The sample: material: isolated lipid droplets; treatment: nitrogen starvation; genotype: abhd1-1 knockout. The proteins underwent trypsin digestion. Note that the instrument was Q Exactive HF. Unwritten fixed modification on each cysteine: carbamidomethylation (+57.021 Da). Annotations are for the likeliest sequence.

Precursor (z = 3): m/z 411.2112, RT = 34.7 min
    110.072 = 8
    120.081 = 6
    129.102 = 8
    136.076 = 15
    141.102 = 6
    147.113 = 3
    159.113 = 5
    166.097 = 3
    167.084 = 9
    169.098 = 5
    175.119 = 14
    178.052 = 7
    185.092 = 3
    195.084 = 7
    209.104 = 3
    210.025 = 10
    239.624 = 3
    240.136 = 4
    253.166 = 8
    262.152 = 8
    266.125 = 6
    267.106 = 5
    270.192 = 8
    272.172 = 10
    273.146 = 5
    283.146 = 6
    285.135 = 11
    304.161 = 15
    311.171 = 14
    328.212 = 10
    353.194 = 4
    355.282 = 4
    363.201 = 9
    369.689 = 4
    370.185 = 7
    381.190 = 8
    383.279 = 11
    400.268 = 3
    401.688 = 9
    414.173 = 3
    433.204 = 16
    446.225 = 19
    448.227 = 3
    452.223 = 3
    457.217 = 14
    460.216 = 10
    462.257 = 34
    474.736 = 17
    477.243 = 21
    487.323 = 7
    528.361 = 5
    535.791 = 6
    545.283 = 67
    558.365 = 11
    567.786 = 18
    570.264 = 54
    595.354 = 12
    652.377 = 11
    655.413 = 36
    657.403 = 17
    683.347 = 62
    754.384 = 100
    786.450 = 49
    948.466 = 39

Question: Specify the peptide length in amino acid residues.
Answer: It has 11 residues.

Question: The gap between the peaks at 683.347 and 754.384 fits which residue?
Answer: The residue mass of alanine (A) is 71.037, which matches the gap of 71.037.

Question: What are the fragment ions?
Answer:
110.072 imm(H)
167.084 b2-H2O
175.119 y1
185.092 b2
209.104 internal-HA
239.624 b5++
266.125 internal-GHA
267.106 internal-HE
304.161 y2
381.190 internal-SVGH
433.204 y3
446.225 y7++
474.736 y8++
567.786 y10++
570.264 y4
683.347 y5
754.384 y6
948.466 y8

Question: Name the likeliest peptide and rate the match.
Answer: {"PSVGHALHEER": 0.99}

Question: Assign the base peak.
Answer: m/z 754.384 corresponds to y6, i.e. the last 6 residues (ALHEER), charge 1+.

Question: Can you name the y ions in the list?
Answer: y1, y2, y3, y4, y5, y6, y7, y8 and y10.

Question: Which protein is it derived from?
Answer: Betaine lipid synthase (BTA1, Q6DN05), residues 271 to 281.

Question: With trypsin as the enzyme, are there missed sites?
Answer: Missed cleavages: none.